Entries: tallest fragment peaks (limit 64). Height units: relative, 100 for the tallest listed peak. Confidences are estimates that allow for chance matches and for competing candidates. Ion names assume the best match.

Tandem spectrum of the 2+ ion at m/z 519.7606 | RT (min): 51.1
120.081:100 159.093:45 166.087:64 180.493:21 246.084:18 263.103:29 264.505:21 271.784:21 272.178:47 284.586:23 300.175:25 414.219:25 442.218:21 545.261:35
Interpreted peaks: {"166.087": "y1", "300.175": "b2", "414.219": "b4", "545.261": "b5", "263.103": "y2-NH3", "272.178": "a2", "120.081": "F immonium", "159.093": "W immonium"}
Candidate: WLGGMLTNF (0.98)
Formula: C49H71N11O12S
Theoretical neutral mass: 1037.5004 Da
Error: +6.0 ppm
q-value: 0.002
Observed mass: 1037.507 Da
Termini: one end was not made by the enzyme
Residues the ladder does not order: W1-L2, L6-N8

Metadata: The sample originates from Desulfofundulus sp. TPOSR. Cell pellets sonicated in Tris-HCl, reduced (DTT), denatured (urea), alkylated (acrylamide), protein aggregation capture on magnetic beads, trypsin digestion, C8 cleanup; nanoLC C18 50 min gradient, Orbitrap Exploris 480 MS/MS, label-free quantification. Sample details: strain: TPOSR (DSM 110707); genome: GCF_011393055.1; material: cells; treatment: lactate (20 mM) as electron donor; time: mid-exponential phase. Digestion: trypsin. MS2 spectra: HCD, acquired on Orbitrap Exploris 480.